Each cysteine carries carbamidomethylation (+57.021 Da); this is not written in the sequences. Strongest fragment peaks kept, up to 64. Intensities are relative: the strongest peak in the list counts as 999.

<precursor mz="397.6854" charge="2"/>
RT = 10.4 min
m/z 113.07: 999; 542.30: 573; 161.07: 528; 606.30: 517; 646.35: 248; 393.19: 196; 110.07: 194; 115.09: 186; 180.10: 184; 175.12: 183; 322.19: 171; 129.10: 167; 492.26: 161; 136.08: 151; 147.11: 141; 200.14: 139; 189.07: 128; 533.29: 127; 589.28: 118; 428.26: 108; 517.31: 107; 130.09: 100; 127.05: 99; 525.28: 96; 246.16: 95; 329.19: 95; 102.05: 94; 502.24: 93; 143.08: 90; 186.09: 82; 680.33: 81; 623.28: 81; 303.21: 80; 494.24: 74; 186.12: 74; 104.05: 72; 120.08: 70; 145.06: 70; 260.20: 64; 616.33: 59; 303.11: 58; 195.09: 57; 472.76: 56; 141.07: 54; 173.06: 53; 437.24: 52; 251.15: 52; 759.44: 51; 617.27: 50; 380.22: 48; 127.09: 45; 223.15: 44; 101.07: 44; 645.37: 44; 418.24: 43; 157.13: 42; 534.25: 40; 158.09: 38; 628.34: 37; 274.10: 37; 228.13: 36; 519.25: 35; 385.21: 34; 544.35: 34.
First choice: GMNVM[+15.9949]AR 0.80; GMNVMSR 0.15
Measured neutral mass: 793.356 Da
Fragment annotation, assuming the first: 104.05 [Imm-M]; 158.09 [y1-17]; 161.07 [a2]; 175.12 [y1]; 189.07 [b2]; 246.16 [y2]; 303.11 [b3]; 329.19 [y3-64]; 393.19 [y3]; 428.26 [y4-64]; 492.26 [y4]; 542.30 [y5-64]; 589.28 [y5-17]; 606.30 [y5]

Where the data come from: The peptides come from proteins digested with trypsin. The instrument in this experiment was Orbitrap Exploris 480; ions were fragmented by HCD.